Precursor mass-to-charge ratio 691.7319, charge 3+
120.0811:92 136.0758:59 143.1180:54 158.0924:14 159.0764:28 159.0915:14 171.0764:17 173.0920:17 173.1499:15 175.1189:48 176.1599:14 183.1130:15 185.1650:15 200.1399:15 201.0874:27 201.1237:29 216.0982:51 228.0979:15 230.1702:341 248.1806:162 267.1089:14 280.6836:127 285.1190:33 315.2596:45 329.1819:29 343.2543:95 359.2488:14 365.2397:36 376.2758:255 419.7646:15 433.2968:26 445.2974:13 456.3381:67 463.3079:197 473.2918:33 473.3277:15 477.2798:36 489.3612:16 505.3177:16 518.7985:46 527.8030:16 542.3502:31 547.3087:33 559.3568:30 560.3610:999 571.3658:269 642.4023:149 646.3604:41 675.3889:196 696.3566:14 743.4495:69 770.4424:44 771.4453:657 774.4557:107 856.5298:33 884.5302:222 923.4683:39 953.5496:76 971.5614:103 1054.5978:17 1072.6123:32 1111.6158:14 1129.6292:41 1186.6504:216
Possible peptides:
1. [TMT6plex]-LLDAQ[Deamidated]LSTGGIVDPSK[TMT6plex], near certain, 99%
PTMs: a TMT 6/10/11-plex tag on the N-terminus, deamidation on Q5 and a TMT 6/10/11-plex tag on K16 | Chemical formula: C86[13C]8H159N19[15N]2O30 | Theoretical neutral mass: 2072.1771 Da | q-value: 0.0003
Peak labels:
TG internal: 159.0764
AQ[Deamidated]-CO internal: 173.0920
LS-H2O internal: 183.1130
AQ[Deamidated] internal: 201.0874
LS internal: 201.1237
TGG internal: 216.0982
tag ion: 230.1702
y3^2+: 280.6836
a1: 315.2596
TGGI internal: 329.1819
b1: 343.2543
y1-NH3: 359.2488
y1: 376.2758
y2-H2O: 445.2974
b2: 456.3381
y2: 463.3079
y3-H2O: 542.3502
y3: 560.3610
b3: 571.3658
b4: 642.4023
y4: 675.3889
a5: 743.4495
b5: 771.4453
y5: 774.4557
a6: 856.5298
b6: 884.5302
b7-H2O: 953.5496
b7: 971.5614
b8-H2O: 1054.5978
b8: 1072.6123
b9-H2O: 1111.6158
b9: 1129.6292
b10: 1186.6504

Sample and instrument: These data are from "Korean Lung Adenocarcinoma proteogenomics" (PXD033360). The sample was prepared from Homo sapiens. The digest was prepared with trypsin. Fragmentation: HCD; instrument: Q Exactive.